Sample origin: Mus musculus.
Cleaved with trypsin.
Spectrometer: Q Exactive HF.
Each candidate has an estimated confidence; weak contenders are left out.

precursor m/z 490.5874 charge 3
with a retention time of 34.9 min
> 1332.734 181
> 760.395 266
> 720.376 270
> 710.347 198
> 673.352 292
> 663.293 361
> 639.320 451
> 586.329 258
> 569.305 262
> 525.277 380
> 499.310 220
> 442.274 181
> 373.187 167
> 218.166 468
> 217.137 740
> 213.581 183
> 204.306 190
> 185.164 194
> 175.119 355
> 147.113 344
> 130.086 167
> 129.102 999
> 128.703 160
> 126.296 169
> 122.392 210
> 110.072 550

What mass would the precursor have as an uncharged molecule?
It is 1468.740 Da, since (m/z − 1.00728) × 3 gives that value.

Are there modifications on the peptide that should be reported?
The answer is no.

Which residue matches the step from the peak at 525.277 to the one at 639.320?
Taking the difference yields 114.043, in agreement with asparagine (N), residue mass 114.043.

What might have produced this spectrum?
REPAANASSSGVAPR, almost certain

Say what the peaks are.
175.119 y1, 442.274 y4, 525.277 b5, 569.305 y6-NH3, 586.329 y6, 639.320 b6, 760.395 y8

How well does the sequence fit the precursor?
Calculated m/z: 490.5867; error: +1.4 ppm.

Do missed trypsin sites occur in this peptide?
1 missed, following R1.